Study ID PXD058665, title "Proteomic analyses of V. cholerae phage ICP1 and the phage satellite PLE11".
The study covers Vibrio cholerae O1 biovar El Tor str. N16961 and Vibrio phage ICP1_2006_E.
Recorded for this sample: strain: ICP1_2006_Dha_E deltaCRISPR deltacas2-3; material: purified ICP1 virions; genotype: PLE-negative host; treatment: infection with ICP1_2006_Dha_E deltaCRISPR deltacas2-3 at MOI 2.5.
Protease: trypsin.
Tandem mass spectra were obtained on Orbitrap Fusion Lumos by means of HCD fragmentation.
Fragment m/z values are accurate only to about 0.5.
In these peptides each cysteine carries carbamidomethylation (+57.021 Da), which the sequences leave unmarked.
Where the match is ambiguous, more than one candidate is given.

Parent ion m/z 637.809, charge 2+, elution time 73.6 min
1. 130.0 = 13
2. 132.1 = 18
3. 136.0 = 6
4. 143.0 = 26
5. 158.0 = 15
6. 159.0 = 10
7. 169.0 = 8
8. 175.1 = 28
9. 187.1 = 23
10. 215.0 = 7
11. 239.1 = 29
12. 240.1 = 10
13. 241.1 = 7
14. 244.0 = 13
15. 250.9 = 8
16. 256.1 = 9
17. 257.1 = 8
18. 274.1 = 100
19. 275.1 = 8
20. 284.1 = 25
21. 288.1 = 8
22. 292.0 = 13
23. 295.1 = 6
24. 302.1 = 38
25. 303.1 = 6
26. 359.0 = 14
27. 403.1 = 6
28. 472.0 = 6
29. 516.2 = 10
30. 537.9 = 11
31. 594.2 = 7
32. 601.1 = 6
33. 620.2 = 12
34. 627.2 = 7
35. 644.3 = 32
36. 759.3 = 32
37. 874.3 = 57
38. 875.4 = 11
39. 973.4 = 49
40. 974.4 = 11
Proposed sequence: DWVDDQIEVR
Probability correct: 99%
Could also be: -
Modifications: none
Formula: C55H83N15O20
Calculated mass: 1273.5939 Da
Matched intensity: 62%
Bond coverage: 7 of 9
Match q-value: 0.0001
Protein match: Conserved structural protein (ORF84, F1D1A6)
Residues: 361-370
Residues the ladder does not order: D1-W2, Q6-I7
Marked peaks: {"y1-NH3": 158.0, "immonium W": 159.0, "y1": 175.1, "y2-H2O": 256.1, "y2": 274.1, "b2-H2O": 284.1, "b2": 302.1, "y3": 403.1, "y4 or b4": 516.2, "y5-NH3": 627.2, "y5": 644.3, "y6": 759.3, "y7": 874.3, "y7 M+1": 875.4, "y8": 973.4, "y8 M+1": 974.4}